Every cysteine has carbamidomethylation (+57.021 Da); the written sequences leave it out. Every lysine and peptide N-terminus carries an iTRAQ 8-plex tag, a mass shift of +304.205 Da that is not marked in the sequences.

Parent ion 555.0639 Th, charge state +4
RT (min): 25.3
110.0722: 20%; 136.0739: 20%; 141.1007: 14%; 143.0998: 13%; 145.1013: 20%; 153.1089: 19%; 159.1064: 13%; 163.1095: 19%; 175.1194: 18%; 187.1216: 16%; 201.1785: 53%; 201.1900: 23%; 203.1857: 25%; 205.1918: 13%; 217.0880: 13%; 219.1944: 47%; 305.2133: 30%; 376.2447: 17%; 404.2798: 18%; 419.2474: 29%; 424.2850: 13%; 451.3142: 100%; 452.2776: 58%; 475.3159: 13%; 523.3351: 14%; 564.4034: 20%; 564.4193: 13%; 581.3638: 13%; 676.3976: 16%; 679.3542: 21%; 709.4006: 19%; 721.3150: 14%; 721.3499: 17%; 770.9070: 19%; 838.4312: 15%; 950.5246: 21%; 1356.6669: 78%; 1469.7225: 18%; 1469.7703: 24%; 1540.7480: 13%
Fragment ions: 451.3142 y(1) +K | 564.4034 y(2) +L | 419.2474 b(1) +N | 1356.6669 b(9) | 1469.7703 b(10) +I | 1540.7480 b(11) +A | 770.9070 b(11)++ | 305.2133 tag ion
Proposed peptide: NPRPLDEDDIALLK
Estimated confidence: good
Modifications: only the fixed ones | Chemical formula: C84[13C]14H165N25[15N]2O30 | Precursor mass error: -16.3 ppm | Explained intensity: 33% | Residues whose order the peaks leave open: P2-D9

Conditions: Sample organism: Arachis hypogaea. Recorded for this sample: run type: fraction series; material: shell; extract: high-pH reversed-phase peptide fraction; itraq channels: mixed treatment conditions. The proteins had been digested by trypsin. The instrument in this experiment was TripleTOF 5600.